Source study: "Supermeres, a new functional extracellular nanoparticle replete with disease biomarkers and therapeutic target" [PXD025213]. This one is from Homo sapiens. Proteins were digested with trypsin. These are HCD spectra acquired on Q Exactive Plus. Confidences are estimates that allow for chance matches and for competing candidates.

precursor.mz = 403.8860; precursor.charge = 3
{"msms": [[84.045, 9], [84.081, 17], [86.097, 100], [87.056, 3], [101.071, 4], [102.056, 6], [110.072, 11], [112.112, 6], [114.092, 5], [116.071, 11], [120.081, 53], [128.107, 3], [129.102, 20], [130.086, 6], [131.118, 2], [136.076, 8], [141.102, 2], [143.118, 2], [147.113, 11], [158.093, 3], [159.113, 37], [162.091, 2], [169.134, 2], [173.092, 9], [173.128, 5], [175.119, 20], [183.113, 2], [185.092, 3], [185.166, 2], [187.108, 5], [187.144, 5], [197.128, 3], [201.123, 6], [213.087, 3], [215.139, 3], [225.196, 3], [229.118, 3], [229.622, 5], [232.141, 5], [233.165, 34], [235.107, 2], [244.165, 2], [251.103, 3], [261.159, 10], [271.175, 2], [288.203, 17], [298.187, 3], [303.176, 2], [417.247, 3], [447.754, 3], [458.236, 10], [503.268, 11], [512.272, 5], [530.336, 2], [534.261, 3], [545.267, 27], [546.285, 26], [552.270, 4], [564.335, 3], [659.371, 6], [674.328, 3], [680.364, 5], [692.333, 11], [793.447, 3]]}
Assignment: SVETLKEM(+31.99)IK (75%)
Measured neutral mass: 1208.636 Da
Fragment ions:
L/I immonium: 86.097
a2: 159.113
y1-H2O: 129.102
K-NH3 immonium: 84.081
y1: 147.113
y8-H2O^2: 503.268
E-H2O immonium: 84.045
E immonium: 102.056
y1-NH3: 130.086
b2: 187.108
y5: 680.364
y8^2: 512.272
y4: 552.270
y6: 793.447
y7^2: 447.754
y4-H2O: 534.261